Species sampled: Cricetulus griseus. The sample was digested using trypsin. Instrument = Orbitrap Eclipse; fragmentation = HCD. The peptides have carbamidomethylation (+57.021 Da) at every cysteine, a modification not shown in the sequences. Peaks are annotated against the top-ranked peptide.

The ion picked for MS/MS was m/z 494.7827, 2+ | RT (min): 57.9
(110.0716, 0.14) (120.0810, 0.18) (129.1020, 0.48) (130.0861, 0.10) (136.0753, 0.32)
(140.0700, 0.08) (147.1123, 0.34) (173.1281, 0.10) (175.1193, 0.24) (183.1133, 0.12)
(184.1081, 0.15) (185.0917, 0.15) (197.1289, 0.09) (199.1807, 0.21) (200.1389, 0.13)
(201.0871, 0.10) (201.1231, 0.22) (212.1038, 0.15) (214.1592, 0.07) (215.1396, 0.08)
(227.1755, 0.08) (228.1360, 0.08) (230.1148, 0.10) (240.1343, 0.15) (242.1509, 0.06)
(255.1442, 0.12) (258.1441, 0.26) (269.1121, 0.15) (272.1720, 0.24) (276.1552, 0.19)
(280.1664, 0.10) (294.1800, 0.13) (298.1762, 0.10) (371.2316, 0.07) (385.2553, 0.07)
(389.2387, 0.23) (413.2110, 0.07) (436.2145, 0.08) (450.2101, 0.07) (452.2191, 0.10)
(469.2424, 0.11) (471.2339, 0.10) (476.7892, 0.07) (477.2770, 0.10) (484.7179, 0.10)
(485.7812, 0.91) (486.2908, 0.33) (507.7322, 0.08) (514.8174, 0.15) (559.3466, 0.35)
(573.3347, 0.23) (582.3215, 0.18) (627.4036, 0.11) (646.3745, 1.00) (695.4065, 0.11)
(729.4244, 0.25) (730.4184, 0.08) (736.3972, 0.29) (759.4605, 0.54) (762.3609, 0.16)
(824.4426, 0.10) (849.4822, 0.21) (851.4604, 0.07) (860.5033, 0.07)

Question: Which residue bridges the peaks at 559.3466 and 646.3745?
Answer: The gap is 87.0279, which matches serine (S), residue mass 87.0320.

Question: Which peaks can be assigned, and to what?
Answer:
y1-H2O	129.1020
y1-NH3	130.0861
y1	147.1123
int. IS-CO	173.1281
int. IS-H2O	183.1133
int. TI-H2O	197.1289
int. IL-CO	199.1807
int. IS	201.1231
b2-H2O	212.1038
int. TI	215.1396
int. IL	227.1755
b2	230.1148
y2-H2O	258.1441
y2	276.1552
y3-H2O	371.2316
y3	389.2387
b5-H2O	469.2424
precursor-H2O²⁺	485.7812
y5	559.3466
b6-H2O	582.3215
y6	646.3745
b7-H2O	695.4065
y7	759.4605
b8-H2O	824.4426
y8	860.5033

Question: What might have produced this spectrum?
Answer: QTISGILEK
P(correct): 90%
Apparently also in the isolation window: LNGPQDHNHLLYSTIPR [z=4] - y1 175.1193, b2 228.1360, y2 272.1720, y3 385.2553, y5 573.3347, y6 736.3972, y7 849.4822